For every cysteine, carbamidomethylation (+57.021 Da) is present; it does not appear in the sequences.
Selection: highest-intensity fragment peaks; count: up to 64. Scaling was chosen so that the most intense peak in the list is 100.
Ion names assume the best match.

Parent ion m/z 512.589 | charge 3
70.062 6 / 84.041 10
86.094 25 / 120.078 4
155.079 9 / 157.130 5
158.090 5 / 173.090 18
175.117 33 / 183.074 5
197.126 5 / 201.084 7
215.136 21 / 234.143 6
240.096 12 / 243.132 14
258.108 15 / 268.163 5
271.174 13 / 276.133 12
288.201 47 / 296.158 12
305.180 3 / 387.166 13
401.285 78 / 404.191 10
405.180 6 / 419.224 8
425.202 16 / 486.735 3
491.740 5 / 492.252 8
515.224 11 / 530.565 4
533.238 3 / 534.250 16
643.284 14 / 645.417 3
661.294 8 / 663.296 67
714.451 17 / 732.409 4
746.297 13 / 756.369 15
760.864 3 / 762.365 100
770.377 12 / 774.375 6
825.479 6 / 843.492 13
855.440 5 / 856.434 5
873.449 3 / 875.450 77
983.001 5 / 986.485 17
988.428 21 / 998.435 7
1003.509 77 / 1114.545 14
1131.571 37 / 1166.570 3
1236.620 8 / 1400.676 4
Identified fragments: y2 +SK (234.143), y3 +A (305.180), y4 +N (419.224), y5 +D (534.250), y6 +E (663.296), y7 +V (762.365), y8 +L (875.450), y9 +Q (1003.509), y10 +Q (1131.571), b2 +EQ (258.108), b3 +F (405.180), b4 +Q (533.238), b5 +Q (661.294), b6 +L (774.375), b7 +V (873.449), y9-NH3 (986.485), y10-NH3 (1114.545), b2-H2O (240.096), b3-H2O (387.166), b4-H2O (515.224), b5-H2O (643.284), b6-H2O (756.369), b7-H2O (855.440), b7-NH3 (856.434), int QF (276.133), int QFQ (404.191), immonium L/I (86.094), immonium F (120.078)
First choice: EQFQQLVEDNASK (prob. 90%)
Modified residues: none
Molecular formula: C65H102N18O25
Calculated mass: 1534.7264 Da
Matched intensity: 57%
Cleavages seen: 10 of 12
Source protein: S-adenosylmethionine synthetase (CPM_0006, A0A1N5RYP3)
Location: 229-241
Observed mass: 1534.745 Da
Residues the ladder does not order: E1-Q2, S12-K13

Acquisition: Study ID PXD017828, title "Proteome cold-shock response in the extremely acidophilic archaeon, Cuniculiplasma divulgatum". Organism of origin: Cuniculiplasma divulgatum. Experimental condition: strain: S5 (JCM 30642T); material: cells; medium: modified DSMZ medium 88. Cleaved with trypsin.